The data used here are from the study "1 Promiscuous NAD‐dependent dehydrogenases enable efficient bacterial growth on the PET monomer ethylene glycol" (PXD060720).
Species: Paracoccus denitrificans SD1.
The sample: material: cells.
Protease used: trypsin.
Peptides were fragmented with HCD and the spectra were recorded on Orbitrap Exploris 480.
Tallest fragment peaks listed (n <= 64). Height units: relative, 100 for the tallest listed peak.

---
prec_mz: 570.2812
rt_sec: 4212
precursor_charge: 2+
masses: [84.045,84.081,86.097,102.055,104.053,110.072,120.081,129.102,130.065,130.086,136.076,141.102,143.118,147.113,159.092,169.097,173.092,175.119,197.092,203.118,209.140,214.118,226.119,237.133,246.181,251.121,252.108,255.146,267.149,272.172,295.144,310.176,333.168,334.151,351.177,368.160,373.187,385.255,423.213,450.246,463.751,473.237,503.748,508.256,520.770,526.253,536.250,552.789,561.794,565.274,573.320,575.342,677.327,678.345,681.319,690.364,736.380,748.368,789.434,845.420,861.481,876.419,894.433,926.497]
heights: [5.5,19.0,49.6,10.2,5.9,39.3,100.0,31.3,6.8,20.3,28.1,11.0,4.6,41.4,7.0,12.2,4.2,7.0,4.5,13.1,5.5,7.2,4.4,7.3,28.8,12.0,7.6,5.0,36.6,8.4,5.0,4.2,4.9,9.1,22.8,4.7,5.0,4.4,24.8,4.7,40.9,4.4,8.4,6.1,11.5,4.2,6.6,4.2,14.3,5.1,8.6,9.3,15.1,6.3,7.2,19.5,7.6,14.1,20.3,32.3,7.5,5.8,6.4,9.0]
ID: FFPAGFYYK - 99%
Molecular formula: C61H74N10O12
Monoisotopic mass: 1138.5488 Da
Precursor mass error: -0.8 ppm
Bond coverage: 6 of 8
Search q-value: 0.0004
Neutral mass: 1138.548 Da
Residues whose order the peaks leave open: G5-F6
Ions assigned: 147.113 [y1 +K], 310.176 [y2 +Y], 473.237 [y3 +Y], 677.327 [y5 +GF], 748.368 [y6 +A], 845.420 [y7 +P], 423.213 [y7(2+)], 295.144 [b2 +FF], 129.102 [y1-H2O], 130.086 [y1-NH3], 267.149 [a2], 226.119 [PAG internal], 368.160 [GFY internal], 373.187 [FPAG internal], 536.250 [PAGFY internal], 84.081 [Imm-K-NH3], 120.081 [Imm-F], 136.076 [Imm-Y]